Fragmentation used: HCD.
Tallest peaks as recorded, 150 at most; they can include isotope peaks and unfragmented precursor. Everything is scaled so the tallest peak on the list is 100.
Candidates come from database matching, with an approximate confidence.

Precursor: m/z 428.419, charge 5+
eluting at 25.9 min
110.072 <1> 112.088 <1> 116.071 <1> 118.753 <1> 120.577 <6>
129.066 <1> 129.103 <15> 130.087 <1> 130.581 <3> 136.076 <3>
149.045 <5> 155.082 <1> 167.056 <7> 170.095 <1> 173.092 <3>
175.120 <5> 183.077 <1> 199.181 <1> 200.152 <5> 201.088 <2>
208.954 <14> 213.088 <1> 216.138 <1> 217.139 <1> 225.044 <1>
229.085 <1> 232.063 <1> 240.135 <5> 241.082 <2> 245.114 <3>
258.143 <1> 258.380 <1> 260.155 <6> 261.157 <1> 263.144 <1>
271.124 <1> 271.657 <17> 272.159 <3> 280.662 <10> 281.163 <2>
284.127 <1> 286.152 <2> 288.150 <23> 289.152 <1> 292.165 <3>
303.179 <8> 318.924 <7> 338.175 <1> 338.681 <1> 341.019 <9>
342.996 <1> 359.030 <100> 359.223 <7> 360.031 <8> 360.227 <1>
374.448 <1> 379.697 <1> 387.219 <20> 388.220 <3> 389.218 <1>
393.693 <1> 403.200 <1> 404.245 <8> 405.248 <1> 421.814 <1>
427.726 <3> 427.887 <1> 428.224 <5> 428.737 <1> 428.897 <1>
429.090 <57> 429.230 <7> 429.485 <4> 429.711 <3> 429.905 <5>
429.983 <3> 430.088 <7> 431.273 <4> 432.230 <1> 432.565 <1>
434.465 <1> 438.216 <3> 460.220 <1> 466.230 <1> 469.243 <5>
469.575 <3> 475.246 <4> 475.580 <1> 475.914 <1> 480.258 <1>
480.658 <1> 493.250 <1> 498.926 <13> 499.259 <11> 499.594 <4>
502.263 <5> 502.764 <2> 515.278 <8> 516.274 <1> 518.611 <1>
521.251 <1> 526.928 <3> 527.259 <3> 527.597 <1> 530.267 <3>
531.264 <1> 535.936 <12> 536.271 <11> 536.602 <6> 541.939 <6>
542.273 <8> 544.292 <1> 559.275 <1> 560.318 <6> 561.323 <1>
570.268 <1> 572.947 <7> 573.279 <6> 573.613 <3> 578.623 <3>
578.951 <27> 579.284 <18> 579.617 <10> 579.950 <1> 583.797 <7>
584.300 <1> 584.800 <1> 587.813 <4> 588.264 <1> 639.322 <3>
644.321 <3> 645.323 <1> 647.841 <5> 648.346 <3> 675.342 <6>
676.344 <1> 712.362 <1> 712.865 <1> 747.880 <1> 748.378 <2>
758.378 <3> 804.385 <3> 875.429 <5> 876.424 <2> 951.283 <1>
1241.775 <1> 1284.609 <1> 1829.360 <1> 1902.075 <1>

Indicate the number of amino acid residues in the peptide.
Number of residues: 17.

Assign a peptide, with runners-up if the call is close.
RMVQEAEKYKAEDEKQR (0.99)

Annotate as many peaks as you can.
b2 288.150, b3 387.219, y4-18^2+ 271.657, y12^3+ 498.926, y12^3+ M+1 499.259, y4^2+ 280.662, y2 303.179, y13^3+ M+1 542.273, b4 515.278, y9^2+ 583.797, a3 359.223, y13^3+ 541.939, y4 560.318, a2 260.155, y5 675.342, y8^2+ 502.263, y10^2+ 647.841, y7 875.429, y1 175.120, y12^3+ M+2 499.594, y3 431.273, y11^3+ 475.246, y4-18^2+ M+1 272.159, y7^2+ 438.216, b13^3+ M+1 527.259, b13^3+ 526.928, y10^2+ M+1 648.346, y6 804.385, imm(Y) 136.076, b5 644.321, b3 M+1 388.220, y4^2+ M+1 281.163, y2-17 286.152, y8^2+ M+1 502.764, b2 M+1 289.152, b4^2+ 258.143, y10^3+ 432.230, y9^2+ M+1 584.300, b13^3+ M+2 527.597, a3 M+1 360.227, y10^3+ M+1 432.565, y9^2+ M+2 584.800, y11^2+ 712.362, y11^2+ M+1 712.865, y11^3+ M+1 475.580, y6-18^2+ 393.693, y4 M+1 561.323, y5 M+1 676.344, y12^2+ 747.880, b2-17 271.124, b9-18^2+ 559.275, b5 M+1 645.323, y5^2+ 338.175, y11^3+ M+2 475.914, imm(R-17) 112.088, a2 M+1 261.157, y3^2+ 216.138

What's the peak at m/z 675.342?
The peak at m/z 675.342 is the ion y5, which here means the last 5 residues (DEKQR), charge 1+.